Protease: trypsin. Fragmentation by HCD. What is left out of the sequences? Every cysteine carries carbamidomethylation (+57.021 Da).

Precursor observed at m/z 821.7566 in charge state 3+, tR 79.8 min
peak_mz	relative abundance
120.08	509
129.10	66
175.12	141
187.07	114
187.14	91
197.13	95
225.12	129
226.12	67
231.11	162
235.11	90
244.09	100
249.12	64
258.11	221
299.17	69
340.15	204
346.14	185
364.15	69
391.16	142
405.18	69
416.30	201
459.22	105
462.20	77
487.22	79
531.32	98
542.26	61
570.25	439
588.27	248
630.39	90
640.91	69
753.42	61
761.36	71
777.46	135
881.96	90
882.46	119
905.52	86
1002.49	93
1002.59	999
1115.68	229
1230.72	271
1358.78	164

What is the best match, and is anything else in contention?
(pyro)-QLDFTIGEAFQDLPQFVDKIR
Confidence in the match: secure

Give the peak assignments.
120.08 is immonium F, 175.12 is y1+, 187.07 is internal GE, 197.13 is a2+, 225.12 is b2+, 226.12 is internal PQ, 231.11 is internal FT-H2O, 244.09 is internal QD, 249.12 is internal FT, 258.11 is internal GEA, 340.15 is b3+, 346.14 is internal DFT-H2O, 364.15 is internal DFT, 391.16 is internal FQD, 405.18 is internal GEAF, 416.30 is y3+, 459.22 is a4+, 462.20 is internal AFQD, 487.22 is b4+, 531.32 is y4+, 570.25 is b5-H2O+, 588.27 is b5+, 630.39 is y5+, 777.46 is y6+, 881.96 is y15++, 882.46 is y15++ M+1, 905.52 is y7+

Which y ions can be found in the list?
y1, y3, y4, y5, y6, y7 and y15.

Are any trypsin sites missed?
Number missed: 1, directly after K19.

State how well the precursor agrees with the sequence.
Calc. m/z 821.7567, error -0.1 ppm.